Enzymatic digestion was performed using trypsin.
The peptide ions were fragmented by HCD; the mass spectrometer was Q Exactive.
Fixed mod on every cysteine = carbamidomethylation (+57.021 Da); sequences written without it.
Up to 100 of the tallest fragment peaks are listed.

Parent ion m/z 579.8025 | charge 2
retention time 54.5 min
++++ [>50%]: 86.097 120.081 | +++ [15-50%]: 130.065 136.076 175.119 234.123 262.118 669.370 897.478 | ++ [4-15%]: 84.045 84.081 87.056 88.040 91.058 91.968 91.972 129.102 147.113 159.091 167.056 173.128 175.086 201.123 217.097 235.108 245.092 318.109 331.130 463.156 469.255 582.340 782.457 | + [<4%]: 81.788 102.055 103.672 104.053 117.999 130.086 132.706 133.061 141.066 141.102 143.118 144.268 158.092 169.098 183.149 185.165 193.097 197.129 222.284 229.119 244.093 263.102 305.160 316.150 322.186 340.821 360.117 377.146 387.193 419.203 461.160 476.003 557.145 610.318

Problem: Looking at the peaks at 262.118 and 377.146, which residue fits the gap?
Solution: The spacing comes out at 115.028. That corresponds to aspartate (D), residue mass 115.027.

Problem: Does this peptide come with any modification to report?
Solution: Modifications to report: none.

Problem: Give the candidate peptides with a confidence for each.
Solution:
#1 NFDLSLFFR, probability 99%

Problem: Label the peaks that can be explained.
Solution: 86.097 immonium L/I, 87.056 a1, 88.040 immonium D, 120.081 immonium F, 158.092 y1-NH3, 173.128 LS-CO internal, 175.119 y1, 201.123 LS internal, 229.119 DL internal, 234.123 a2, 235.108 FD-CO internal, 245.092 b2-NH3, 262.118 b2, 263.102 FD internal, 305.160 y2-NH3, 316.150 DLS internal, 322.186 y2, 360.117 b3-NH3, 377.146 b3, 469.255 y3, 582.340 y4, 669.370 y5, 782.457 y6, 897.478 y7